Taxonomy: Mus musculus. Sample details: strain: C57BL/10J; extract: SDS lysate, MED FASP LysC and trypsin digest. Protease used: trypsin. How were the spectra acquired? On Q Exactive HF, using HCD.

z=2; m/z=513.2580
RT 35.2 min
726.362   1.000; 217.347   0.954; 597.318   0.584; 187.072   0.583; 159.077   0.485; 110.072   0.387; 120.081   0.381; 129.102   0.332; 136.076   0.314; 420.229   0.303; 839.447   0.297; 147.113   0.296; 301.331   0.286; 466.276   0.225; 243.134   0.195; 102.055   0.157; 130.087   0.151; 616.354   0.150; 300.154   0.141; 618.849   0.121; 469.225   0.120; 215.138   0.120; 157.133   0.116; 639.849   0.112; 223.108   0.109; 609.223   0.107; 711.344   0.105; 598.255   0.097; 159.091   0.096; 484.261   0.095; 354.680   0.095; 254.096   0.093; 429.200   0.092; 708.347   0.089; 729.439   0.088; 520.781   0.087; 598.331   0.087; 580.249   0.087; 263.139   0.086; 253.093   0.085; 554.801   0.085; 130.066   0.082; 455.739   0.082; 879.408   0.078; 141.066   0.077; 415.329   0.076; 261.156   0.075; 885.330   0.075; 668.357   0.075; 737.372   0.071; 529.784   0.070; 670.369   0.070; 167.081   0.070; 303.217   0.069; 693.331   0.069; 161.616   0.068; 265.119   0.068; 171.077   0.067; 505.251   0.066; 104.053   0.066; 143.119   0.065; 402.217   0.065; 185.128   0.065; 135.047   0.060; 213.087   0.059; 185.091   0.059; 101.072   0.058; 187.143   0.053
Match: DALEMYRK [0.99]
Modified residues: none
Precursor error: +0.3 ppm
Explained intensity: 53%
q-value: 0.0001
Protein match: Diacylglycerol kinase iota (Dgki, D3YWQ0)
Ion assignments:
mz,ion
726.362,y5+
597.318,y4+
187.072,b2+
159.077,a2+
129.102,y1-H2O+
136.076,imm Y
420.229,y6++
839.447,y6+
147.113,y1+
466.276,y3+
243.134,int(LE)
102.055,imm E
130.087,y1-NH3+
300.154,b3+
215.138,int(LE-CO)
157.133,int(AL-CO)
354.680,y5-H2O++
429.200,b4+
708.347,y5-H2O+
455.739,y7++
879.408,b7+
303.217,y2+
104.053,imm M
185.128,int(AL)